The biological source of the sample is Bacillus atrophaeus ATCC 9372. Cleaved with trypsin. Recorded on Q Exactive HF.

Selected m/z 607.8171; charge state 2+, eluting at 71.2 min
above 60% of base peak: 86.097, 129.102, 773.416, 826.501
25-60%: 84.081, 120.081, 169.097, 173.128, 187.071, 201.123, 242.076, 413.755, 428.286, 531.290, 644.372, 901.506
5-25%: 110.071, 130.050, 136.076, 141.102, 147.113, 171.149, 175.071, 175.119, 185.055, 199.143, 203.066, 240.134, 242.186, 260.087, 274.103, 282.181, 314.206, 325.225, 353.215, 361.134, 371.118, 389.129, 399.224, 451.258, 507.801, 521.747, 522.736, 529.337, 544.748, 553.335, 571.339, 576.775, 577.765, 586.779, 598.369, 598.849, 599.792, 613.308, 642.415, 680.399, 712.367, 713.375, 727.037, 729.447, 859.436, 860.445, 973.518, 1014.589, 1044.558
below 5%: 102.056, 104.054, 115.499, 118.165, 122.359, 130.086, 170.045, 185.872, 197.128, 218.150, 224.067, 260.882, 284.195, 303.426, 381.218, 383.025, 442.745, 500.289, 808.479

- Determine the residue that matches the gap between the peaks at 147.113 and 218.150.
  Gap of 71.037 observed, consistent with residue mass 71.037 for alanine (A).

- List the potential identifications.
  DSGEPSLTPLAK
Estimated probability: 99%
Other contenders: none close

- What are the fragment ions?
  147.113 is y1; 218.150 is y2; 428.286 is y4; 529.337 is y5; 642.415 is y6; 729.447 is y7; 826.501 is y8; 413.755 is y8++; 203.066 is b2; 260.087 is b3; 389.129 is b4; 129.102 is y1-H2O; 130.086 is y1-NH3; 201.123 is y2-NH3; 314.206 is y3-NH3; 185.055 is b2-H2O; 242.076 is b3-H2O; 371.118 is b4-H2O; 175.071 is a2; 361.134 is a4; 274.103 is internal SGE; 282.181 is internal PLA; 399.224 is internal PSLT; 84.081 is immonium K-NH3; 86.097 is immonium L/I; 102.056 is immonium E
Likely interfering peptide: SLLKELGAVER (2+), giving 175.119 is y1; 531.290 is y5; 644.372 is y6; 773.416 is y7; 901.506 is y8; 1014.589 is y9